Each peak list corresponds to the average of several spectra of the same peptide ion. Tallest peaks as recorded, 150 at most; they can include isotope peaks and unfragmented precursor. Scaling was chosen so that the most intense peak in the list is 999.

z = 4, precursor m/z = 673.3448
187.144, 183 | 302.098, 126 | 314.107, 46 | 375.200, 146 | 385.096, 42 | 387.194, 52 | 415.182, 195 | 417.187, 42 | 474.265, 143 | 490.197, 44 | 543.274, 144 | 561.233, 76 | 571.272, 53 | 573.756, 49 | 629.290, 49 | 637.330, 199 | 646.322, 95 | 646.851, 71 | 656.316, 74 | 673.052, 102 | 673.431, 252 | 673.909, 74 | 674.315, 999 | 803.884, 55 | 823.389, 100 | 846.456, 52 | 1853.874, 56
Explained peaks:
y3 +AER	375.200
y4 +V	474.265
y5 +Y	637.330
y7 +GE	823.389
a2	187.144
Ranked matches:
1) TIDDPRFSIIHGPFSALGEYVAER (prob. 60%)

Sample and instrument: The sample was prepared from Escherichia coli. How were the ions fragmented? By HCD.